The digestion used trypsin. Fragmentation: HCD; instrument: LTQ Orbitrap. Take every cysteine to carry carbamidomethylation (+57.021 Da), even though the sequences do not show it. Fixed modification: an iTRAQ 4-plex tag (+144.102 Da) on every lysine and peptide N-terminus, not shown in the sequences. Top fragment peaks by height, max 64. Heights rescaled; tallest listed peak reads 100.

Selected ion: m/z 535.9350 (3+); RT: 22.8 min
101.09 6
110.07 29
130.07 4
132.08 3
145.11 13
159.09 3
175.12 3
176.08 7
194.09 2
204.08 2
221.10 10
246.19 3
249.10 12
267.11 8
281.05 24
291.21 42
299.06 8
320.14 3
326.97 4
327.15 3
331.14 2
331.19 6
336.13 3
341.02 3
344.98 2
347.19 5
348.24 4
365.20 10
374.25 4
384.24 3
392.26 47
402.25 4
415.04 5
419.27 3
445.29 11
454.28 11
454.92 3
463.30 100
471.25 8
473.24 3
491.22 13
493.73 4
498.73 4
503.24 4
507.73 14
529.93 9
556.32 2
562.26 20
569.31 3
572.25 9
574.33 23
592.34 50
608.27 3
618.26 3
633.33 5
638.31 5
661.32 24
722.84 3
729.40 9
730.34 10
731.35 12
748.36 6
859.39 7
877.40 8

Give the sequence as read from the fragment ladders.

A precursor at m/z 535.9350 with charge 3+ means a neutral mass of 1604.783 Da.

The y series is read from the C-terminus and starts from water plus a proton (19.018):
y1 291.21: +272.19 = K(+144.10)
y2 392.26: +101.05 = T
y3 463.30: +71.04 = A
y4 592.34: +129.04 = E
y5 729.40: +137.06 = H
Taking the last y ion from MH+ leaves 876.39 = a gap of unknown composition

The b series is read from the N-terminus and starts from a proton (1.007):
b1 331.19: +330.18 = W with the terminal +144.10
b2 491.22: +160.03 = C(+57.02)
b3 562.26: +71.04 = A
b4 661.32: +99.06 = V
b5 748.36: +87.04 = S
b6 877.40: +129.04 = E

So the match is WCAVSEHEATK, and its mass works out to 1604.786 Da.

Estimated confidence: 99%
Identified fragments: 291.21 y1 | 392.26 y2 | 463.30 y3 | 592.34 y4 | 729.40 y5 | 365.20 y5 2+ | 473.24 y7 2+ | 638.31 y10 2+ | 331.19 b1 | 491.22 b2 | 562.26 b3 | 661.32 b4 | 748.36 b5 | 877.40 b6 | 507.73 b7 2+ | 572.25 b8 2+ | 374.25 y2-H2O | 445.29 y3-H2O | 574.33 y4-H2O | 730.34 b5-H2O | 859.39 b6-H2O | 498.73 b7-H2O 2+ | 633.33 a4 | 529.93 precursor-H2O 3+ | 249.10 internal EH-H2O | 267.11 internal EH | 331.14 internal CAV | 110.07 immonium H | 159.09 immonium W | 145.11 intact tag